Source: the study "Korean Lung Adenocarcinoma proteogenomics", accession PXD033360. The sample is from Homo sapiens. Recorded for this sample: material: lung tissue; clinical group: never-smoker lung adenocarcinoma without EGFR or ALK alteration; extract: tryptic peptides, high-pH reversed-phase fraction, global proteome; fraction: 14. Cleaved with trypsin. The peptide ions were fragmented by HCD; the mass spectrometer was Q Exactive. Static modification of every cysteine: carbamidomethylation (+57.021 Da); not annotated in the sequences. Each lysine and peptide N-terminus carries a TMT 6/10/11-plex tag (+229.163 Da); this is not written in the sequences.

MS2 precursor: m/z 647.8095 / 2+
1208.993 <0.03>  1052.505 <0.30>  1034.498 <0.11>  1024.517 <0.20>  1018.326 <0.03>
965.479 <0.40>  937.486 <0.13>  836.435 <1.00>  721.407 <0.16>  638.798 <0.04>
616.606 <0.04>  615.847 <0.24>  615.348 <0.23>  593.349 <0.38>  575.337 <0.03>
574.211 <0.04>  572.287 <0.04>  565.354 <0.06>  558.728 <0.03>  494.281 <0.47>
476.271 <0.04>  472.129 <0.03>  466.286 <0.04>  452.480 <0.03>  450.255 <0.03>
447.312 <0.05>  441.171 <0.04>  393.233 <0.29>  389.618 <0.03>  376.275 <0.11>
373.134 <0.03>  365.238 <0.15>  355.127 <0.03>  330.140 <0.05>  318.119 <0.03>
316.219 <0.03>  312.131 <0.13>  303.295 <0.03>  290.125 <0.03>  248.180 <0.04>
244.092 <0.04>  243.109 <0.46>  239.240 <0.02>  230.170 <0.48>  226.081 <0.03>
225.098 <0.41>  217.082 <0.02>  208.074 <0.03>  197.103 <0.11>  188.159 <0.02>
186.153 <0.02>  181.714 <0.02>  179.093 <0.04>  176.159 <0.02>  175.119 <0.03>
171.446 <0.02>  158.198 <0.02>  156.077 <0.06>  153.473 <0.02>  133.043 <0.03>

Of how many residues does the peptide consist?
The peptide has 9 residues.

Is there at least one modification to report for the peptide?
No, nothing to report.

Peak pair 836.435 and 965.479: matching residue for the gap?
The observed gap, 129.044, agrees with the residue mass of glutamate (E), 129.043.

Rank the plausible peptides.
YTVQDESHS - 0.99

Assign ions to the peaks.
  217.082 internal ES
  225.098 y_2-H2O
  230.170 cleaved tag
  243.109 y_2
  244.092 internal QD
  312.131 y_3-H2O
  330.140 y_3
  355.127 internal QDE-H2O
  365.238 a_1
  373.134 internal QDE
  393.233 b_1
  441.171 y_4-H2O
  466.286 a_2
  476.271 b_2-H2O
  494.281 b_2
  565.354 a_3
  574.211 y_5
  575.337 b_3-H2O
  593.349 b_3
  638.798 parent-H2O++
  721.407 b_4
  836.435 b_5
  937.486 a_6
  965.479 b_6
  1024.517 a_7
  1034.498 b_7-H2O
  1052.505 b_7